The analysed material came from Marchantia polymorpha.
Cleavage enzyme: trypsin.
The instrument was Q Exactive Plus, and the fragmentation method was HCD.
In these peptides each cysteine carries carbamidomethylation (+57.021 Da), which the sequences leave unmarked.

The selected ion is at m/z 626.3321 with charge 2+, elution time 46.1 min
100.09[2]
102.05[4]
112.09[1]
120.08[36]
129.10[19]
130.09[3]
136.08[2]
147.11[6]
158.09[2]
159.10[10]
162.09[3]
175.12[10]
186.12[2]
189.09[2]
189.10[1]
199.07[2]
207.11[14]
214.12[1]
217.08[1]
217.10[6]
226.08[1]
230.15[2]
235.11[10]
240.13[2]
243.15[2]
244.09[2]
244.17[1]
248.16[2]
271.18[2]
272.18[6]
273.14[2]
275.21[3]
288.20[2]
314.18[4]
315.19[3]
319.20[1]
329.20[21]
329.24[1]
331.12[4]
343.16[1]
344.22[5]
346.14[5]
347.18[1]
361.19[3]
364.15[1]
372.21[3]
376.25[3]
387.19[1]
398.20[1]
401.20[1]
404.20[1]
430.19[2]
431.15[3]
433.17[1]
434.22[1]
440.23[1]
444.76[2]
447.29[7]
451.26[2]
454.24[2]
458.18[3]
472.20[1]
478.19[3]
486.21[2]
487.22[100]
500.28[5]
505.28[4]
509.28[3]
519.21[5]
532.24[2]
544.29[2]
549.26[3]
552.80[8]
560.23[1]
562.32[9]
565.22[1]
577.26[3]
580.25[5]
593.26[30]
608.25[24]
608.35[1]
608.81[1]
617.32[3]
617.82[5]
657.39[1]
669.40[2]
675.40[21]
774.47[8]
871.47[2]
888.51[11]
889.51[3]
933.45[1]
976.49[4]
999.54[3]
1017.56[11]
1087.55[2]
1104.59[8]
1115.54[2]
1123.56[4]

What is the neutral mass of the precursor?
Neutral mass = 2 × (m/z − 1.00728) = 1250.650 Da.

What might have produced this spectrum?
1) FSENVLDATKK (confidence 0.99)

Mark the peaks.
147.11: y1, 275.21: y2, 376.25: y3, 447.29: y4, 562.32: y5, 675.40: y6, 774.47: y7, 888.51: y8, 444.76: y8²⁺, 1017.56: y9, 509.28: y9²⁺, 1104.59: y10, 552.80: y10²⁺, 235.11: b2, 364.15: b3, 478.19: b4, 577.26: b5, 129.10: y1-H2O, 130.09: y1-NH3, 657.39: y6-H2O, 999.54: y9-H2O, 500.28: y9-H2O²⁺, 217.10: b2-H2O, 346.14: b3-H2O, 560.23: b5-NH3, 207.11: a2, 549.26: a5, 617.32: prec-H2O²⁺, 617.82: prec-NH3²⁺, 186.12: internal NV-CO, 189.09: internal SE-CO, 199.07: internal SE-H2O, 214.12: internal NV, 217.08: internal SE, 226.08: internal EN-H2O, 230.15: internal TK, 244.09: internal EN, 331.12: internal SEN, 343.16: internal ENV, 401.20: internal LDAT, 430.19: internal SENV, 102.05: Imm-E, 120.08: Imm-F

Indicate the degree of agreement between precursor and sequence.
Theory gives m/z 626.3326; the error is then -0.8 ppm.

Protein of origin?
oligopeptidase A (AXG93_4079s1310, A0A176VT97), residues 290 to 300.

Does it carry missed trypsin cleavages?
It contains 1, located after K10.

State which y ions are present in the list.
y1, y2, y3, y4, y5, y6, y7, y8, y9 and y10.